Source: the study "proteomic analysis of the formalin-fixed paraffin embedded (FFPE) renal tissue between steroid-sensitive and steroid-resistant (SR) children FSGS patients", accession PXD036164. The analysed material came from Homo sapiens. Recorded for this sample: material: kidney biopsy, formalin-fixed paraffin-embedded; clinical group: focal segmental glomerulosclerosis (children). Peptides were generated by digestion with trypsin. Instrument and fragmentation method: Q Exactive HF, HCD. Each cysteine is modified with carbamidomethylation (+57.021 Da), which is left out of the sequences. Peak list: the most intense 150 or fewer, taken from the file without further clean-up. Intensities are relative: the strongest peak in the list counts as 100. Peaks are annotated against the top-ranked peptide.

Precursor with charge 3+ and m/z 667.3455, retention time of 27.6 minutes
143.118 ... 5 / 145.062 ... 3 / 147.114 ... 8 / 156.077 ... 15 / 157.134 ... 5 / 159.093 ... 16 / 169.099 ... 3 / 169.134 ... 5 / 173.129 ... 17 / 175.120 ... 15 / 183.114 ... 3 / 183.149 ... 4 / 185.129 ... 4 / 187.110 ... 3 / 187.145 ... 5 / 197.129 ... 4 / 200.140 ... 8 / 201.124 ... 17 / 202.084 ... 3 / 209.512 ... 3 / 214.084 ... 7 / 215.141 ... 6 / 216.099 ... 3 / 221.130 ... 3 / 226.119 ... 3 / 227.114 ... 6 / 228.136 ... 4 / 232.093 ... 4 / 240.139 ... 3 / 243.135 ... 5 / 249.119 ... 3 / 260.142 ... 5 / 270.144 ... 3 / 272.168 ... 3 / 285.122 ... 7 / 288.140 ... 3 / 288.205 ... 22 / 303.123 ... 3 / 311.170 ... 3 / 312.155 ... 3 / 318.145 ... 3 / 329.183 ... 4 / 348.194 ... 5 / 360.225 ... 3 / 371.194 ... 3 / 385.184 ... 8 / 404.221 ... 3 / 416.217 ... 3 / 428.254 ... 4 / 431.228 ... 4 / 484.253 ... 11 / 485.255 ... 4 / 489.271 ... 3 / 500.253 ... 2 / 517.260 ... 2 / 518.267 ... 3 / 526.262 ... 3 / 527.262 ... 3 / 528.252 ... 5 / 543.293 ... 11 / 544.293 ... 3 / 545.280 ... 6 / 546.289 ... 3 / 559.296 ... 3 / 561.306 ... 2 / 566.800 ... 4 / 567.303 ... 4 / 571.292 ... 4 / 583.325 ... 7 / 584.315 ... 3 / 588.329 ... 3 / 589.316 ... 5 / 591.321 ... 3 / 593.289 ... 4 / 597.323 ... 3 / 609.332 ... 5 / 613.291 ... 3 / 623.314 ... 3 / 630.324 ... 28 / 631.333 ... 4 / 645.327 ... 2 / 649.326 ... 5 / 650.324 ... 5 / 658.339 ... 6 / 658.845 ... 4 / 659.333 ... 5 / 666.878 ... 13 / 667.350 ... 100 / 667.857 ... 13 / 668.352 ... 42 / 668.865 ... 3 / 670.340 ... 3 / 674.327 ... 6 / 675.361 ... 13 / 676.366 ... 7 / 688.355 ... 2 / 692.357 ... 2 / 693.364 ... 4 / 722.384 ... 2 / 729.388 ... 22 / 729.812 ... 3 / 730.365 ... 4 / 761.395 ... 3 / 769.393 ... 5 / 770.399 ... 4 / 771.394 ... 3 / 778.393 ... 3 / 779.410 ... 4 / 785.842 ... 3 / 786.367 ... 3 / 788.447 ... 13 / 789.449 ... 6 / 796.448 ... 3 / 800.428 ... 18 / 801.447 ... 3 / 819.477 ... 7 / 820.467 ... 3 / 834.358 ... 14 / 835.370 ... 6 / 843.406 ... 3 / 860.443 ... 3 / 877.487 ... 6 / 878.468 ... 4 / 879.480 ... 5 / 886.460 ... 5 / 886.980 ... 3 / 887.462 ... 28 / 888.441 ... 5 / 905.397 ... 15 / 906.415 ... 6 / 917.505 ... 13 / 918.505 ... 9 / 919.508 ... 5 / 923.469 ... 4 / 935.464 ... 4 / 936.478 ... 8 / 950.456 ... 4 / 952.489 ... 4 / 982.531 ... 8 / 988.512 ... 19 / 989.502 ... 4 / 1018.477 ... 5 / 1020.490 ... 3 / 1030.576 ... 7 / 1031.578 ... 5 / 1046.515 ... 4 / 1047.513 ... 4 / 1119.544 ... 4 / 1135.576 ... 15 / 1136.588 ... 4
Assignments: 175.12 (y1) | 545.28 (y4) | 674.33 (y5) | 834.36 (y6) | 905.40 (y7) | 1018.48 (y8) | 201.12 (b2) | 609.33 (b6) | 819.48 (b8) | 982.53 (b9) | 528.25 (y4-NH3) | 935.46 (y16-NH3++) | 183.11 (b2-H2O) | 591.32 (b6-H2O) | 173.13 (a2) | 546.29 (y4 M+1)
Candidate: ISHLGTPLYLACENQQR
Probability correct: 0.99
Calculated mass: 1998.9945 Da
Intensity explained: 13%
From protein: Ankyrin repeat and SOCS box protein 9 (ASB9, Q96DX5)
Protein positions: 164-180
Neutral mass: 1999.015 Da
Likely also present: SGSALELSVENVK, charge 2, m/z 666.86; its peaks: 145.06 (b2) | 147.11 (y1) | 232.09 (b3) | 360.23 (y3) | 416.22 (b5) | 489.27 (y4) | 658.34 (b7) | 1030.58 (y9)